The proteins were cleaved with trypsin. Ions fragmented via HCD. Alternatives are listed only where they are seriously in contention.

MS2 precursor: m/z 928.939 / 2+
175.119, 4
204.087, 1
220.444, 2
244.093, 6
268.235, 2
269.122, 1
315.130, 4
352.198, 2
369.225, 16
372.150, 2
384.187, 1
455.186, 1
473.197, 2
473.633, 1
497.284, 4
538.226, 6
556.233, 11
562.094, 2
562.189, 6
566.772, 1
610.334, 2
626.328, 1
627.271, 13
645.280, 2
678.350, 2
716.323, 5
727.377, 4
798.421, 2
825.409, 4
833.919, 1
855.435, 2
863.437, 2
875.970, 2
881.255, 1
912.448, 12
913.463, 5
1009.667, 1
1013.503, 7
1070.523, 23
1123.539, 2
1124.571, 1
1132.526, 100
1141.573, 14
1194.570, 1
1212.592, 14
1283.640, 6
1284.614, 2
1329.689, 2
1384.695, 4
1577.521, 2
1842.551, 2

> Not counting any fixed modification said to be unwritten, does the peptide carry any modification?
Yes. Modification(s): carbamylation on the N-terminus.

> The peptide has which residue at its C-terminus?
Arginine, i.e. R.

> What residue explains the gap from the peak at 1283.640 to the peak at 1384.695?
Difference 101.055, in line with threonine (T) (residue mass 101.048).

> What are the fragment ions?
175.12 → y1 +R
369.23 → y3 +PP
497.28 → y4 +Q
626.33 → y5 +E
727.38 → y6 +T
798.42 → y7 +A
855.44 → y8 +G
912.45 → y9 +G
1013.50 → y10 +T
1070.52 → y11 +G
1141.57 → y12 +A
1212.59 → y13 +A
1283.64 → y14 +A
1384.70 → y15 +T
244.09 → b2 +(+43.01)-EA
315.13 → b3 +A
372.15 → b4 +G
473.20 → b5 +T
645.28 → b7 +TA
716.32 → b8 +A
352.20 → y3-NH3
1123.54 → y12-H2O
1194.57 → y13-H2O
833.92 → y19-H2O 2+
455.19 → b5-H2O
556.23 → b6-H2O
627.27 → b7-H2O

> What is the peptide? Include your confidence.
- (+43.01)-EAAGTTAAAGTGGATEQPPR (confidence 0.99)

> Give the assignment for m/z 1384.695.
You are looking at y15 at m/z 1384.695, which corresponds to the last 15 residues (TAAAGTGGATEQPPR), charge 1+.

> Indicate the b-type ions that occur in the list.
b2, b3, b4, b5, b7 and b8.

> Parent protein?
U4/U6.U5 tri-snRNP-associated protein 1 (SART1, O43290), residues 12 to 31.